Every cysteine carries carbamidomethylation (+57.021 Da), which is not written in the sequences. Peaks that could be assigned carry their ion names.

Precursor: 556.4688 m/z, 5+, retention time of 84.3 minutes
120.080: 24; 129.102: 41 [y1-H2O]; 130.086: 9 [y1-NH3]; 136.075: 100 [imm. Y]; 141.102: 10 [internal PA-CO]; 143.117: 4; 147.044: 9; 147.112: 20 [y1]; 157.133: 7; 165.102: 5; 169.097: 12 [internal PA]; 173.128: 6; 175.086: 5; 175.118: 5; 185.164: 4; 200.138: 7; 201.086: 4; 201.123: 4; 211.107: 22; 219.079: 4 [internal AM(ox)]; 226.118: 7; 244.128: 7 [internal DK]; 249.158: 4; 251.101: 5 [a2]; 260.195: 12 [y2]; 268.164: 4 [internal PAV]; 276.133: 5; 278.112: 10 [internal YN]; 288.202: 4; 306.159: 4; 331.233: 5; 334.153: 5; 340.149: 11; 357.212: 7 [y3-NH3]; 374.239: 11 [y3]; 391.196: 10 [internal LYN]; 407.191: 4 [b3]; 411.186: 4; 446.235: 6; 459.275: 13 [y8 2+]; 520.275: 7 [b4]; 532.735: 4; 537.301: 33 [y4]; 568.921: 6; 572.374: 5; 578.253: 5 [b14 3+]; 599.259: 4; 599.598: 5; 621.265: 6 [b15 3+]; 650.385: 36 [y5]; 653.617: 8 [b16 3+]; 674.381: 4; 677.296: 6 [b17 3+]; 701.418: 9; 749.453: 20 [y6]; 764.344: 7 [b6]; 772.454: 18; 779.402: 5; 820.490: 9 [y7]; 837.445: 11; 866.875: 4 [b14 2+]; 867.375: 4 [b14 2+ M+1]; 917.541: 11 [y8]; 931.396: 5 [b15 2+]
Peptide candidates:
1. YDKIEDMAM(ox)MTHLHEPAVLYNLK [very weak, 35%]
2. YDKIEDM(ox)AMMTHLHEPAVLYNLK [very weak, 30%]
3. YDKIEDMAMM(ox)THLHEPAVLYNLK [very weak, 30%]
Measured neutral mass: 2777.308 Da

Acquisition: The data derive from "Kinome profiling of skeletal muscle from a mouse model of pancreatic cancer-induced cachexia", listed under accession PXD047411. organism=Mus musculus. Experimental condition: strain: C57BL/6J; material: quadriceps muscle; extract: multiplexed kinase inhibitor bead enrichment. Proteolytic enzyme: trypsin. Peptides were fragmented with HCD and the spectra were recorded on Q Exactive HF.